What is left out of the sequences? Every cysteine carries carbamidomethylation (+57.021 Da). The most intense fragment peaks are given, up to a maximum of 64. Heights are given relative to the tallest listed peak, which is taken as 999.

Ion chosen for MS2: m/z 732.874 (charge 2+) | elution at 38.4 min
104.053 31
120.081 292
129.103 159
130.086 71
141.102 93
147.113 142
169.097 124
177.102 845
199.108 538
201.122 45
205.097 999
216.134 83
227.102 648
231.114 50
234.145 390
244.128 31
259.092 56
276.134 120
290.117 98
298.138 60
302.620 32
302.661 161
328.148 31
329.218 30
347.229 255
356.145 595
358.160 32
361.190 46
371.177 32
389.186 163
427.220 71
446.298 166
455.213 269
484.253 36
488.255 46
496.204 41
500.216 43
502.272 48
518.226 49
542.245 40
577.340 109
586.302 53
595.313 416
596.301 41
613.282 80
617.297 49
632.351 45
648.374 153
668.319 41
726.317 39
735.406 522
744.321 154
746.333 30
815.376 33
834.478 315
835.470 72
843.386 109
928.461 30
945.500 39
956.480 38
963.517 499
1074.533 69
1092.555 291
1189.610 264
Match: GFAPEEVSAMVLSK
How sure: secure
Other candidates: nothing close
PTMs: none; Molecular formula: C65H105N15O21S; Share of listed intensity explained: 86%; Cleavages seen: 12 of 13; Precursor neutral mass: 1463.733 Da
Marked peaks:
104.053 31 immonium M
120.081 292 immonium F
129.103 159 y1-H2O
130.086 71 y1-NH3
141.102 93 int AP-CO
147.113 142 y1
169.097 124 int AP
177.102 845 a2
199.108 538 int PE-CO
201.122 45 int LS
205.097 999 b2
216.134 83 y2-H2O
227.102 648 int PE
231.114 50 ?
234.145 390 y2
244.128 31 ?
259.092 56 int EE
276.134 120 b3
290.117 98 int SAM
298.138 60 int APE
302.620 32 ?
302.661 161 ?
328.148 31 ?
329.218 30 y3-H2O
347.229 255 y3
356.145 595 int PEE
358.160 32 int EEV
361.190 46 ?
371.177 32 ?
389.186 163 int VSAM
427.220 71 ?
446.298 166 y4
455.213 269 int PEEV
484.253 36 ?
488.255 46 ?
496.204 41 ?
500.216 43 ?
502.272 48 ?
518.226 49 ?
542.245 40 int PEEVS
577.340 109 y5
586.302 53 y11-H2O^2+
595.313 416 y11^2+
596.301 41 ?
613.282 80 int PEEVSA
617.297 49 ?
632.351 45 ?
648.374 153 y6
668.319 41 ?
726.317 39 ?
735.406 522 y7
744.321 154 ?
746.333 30 ?
815.376 33 ?
834.478 315 y8
835.470 72 ?
843.386 109 ?
928.461 30 ?
945.500 39 y9-H2O
956.480 38 ?
963.517 499 y9
1074.533 69 ?
1092.555 291 y10
1189.610 264 y11

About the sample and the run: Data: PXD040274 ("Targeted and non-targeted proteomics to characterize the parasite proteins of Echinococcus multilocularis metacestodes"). Organism: Echinococcus multilocularis. Recorded for this sample: material: metacestode vesicle tissue; method: nanoLC C18, Q Exactive, data-dependent label-free. Protease: trypsin. Fragmentation used: HCD.